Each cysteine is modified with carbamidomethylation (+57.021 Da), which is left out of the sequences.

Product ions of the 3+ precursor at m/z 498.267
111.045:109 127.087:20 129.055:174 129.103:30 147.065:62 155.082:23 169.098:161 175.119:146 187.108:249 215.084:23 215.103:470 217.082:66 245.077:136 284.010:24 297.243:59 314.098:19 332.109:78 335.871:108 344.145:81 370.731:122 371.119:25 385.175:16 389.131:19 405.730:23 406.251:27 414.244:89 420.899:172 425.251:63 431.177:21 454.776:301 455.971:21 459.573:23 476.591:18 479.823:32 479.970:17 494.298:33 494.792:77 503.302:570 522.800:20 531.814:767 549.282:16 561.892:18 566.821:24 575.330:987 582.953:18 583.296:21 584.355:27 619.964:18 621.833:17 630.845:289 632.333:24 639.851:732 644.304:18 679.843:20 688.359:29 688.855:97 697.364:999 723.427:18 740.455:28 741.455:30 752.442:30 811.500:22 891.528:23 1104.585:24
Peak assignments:
m/z 127.09: internal GP-CO
m/z 155.08: internal GP
m/z 169.10: internal PA
m/z 175.12: y1
m/z 187.11: a2
m/z 215.10: b2
m/z 217.08: internal ES
m/z 245.08: internal DE
m/z 314.10: internal DES-H2O
m/z 332.11: internal DES
m/z 344.15: b3
m/z 370.73: y6(2+)
m/z 389.13: internal DESG
m/z 406.25: y7(2+)
m/z 431.18: b4
m/z 454.78: y8(2+)
m/z 494.30: y9-H2O(2+)
m/z 494.79: y9-NH3(2+)
m/z 503.30: y9(2+)
m/z 531.81: y10(2+)
m/z 566.82: y11-NH3(2+)
m/z 575.33: y11(2+)
m/z 630.85: y12-H2O(2+)
m/z 639.85: y12(2+)
m/z 688.36: y13-H2O(2+)
m/z 688.86: y13-NH3(2+)
m/z 697.36: y13(2+)
m/z 723.43: y6-NH3
m/z 740.46: y6
Proposed peptide: VDESGPPAPSKPRR
Posterior probability: 99%
Modifications: none
Elemental formula: C63H105N21O21
Matched intensity: 82%
Cleavages seen: 9 of 13
Source protein: Sister chromatid cohesion protein PDS5 homolog A (PDS5A, Q29RF7)
Species: Homo sapiens
Order taken from the database: P9-R13

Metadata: This sample is of Homo sapiens origin. Protein cleavage by trypsin. Method used for fragmentation: HCD.